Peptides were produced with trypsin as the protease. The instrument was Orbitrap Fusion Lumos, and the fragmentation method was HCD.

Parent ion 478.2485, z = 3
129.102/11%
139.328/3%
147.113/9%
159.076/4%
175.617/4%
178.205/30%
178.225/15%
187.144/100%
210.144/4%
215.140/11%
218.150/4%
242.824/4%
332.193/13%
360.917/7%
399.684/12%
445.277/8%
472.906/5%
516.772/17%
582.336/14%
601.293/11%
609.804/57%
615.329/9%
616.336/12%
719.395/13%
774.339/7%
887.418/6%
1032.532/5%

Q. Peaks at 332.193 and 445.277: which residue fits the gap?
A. Taking the difference yields 113.084, in agreement with leucine or isoleucine (L/I), residue mass 113.084.

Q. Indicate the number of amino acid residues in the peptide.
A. Residue count: 14.

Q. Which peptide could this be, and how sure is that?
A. TIGEGQQHHLGGAK (almost certain)

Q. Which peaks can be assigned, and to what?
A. 129.102 = y1-H2O; 147.113 = y1; 187.144 = a2; 215.140 = b2; 218.150 = y2; 332.193 = y4; 445.277 = y5; 516.772 = y10 2+; 582.336 = y6; 601.293 = y12-NH3 2+; 609.804 = y12 2+; 719.395 = y7; 1032.532 = y10